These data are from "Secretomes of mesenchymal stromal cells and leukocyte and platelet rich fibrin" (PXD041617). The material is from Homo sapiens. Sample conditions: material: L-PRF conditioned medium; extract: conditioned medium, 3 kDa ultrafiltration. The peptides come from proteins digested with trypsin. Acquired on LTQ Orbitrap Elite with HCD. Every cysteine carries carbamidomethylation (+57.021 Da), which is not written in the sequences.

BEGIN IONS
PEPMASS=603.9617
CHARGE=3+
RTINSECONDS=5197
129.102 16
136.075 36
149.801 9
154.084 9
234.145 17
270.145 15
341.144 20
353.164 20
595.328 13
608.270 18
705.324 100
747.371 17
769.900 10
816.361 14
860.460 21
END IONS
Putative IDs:
* SSLLNEGYLQPAGDMSK, probability 60%
Neutral mass: 1808.863 Da
Annotation:
234.145: y2
608.270: y6
705.324: y7
353.164: y7^2
129.102: y1-H2O
816.361: y8-NH3
270.145: b3-H2O
341.144: int(PAGD)
136.075: Imm-Y